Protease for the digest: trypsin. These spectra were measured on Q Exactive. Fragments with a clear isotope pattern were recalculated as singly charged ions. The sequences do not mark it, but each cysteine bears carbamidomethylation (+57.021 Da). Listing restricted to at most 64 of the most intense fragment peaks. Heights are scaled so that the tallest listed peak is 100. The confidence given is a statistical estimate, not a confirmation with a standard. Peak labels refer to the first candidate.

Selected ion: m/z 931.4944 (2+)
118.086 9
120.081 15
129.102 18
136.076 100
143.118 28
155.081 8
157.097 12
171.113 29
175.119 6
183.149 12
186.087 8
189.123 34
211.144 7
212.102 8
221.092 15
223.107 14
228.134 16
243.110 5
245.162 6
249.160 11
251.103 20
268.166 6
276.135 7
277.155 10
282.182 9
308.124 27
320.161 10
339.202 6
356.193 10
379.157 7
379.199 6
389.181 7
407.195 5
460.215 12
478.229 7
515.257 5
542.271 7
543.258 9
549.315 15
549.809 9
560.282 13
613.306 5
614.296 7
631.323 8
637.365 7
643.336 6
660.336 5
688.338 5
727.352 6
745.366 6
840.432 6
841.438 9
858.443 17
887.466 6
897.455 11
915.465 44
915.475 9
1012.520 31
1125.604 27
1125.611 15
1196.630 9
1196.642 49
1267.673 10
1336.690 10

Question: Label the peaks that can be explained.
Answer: 118.086 (y1), 189.123 (y2), 171.113 (b2), 228.134 (b3), 356.193 (b4), 560.282 (b6), 631.323 (b7), 688.338 (b8), 745.366 (b9), 858.443 (b10), 915.465 (b11), 1012.520 (b12), 1125.604 (b13), 1196.642 (b14), 1267.673 (b15), 542.271 (b6-H2O), 543.258 (b6-NH3), 613.306 (b7-H2O), 614.296 (b7-NH3), 727.352 (b9-H2O), 840.432 (b10-H2O), 897.455 (b11-H2O), 1336.690 (b16-H2O), 143.118 (a2), 129.102 (internal VG-CO), 155.081 (internal GP), 157.097 (internal VG), 183.149 (internal PL-CO), 186.087 (internal GQ), 211.144 (internal PL), 221.092 (internal YG), 223.107 (internal SY-CO), 243.110 (internal GQG), 251.103 (internal SY), 268.166 (internal LGP), 276.135 (internal GFA), 282.182 (internal PLA), 308.124 (internal SYG), 320.161 (internal YGV), 339.202 (internal GPLA), 407.195 (internal SYGV), 120.081 (imm. F), 136.076 (imm. Y)

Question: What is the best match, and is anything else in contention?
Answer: AVGQGFAGGLGPLAASYGVAV 0.99

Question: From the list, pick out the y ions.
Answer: y1 and y2.

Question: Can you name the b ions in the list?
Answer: b2, b3, b4, b6, b7, b8, b9, b10, b11, b12, b13, b14 and b15.

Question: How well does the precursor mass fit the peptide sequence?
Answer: The computed m/z is 931.4940; the error is therefore +0.5 ppm.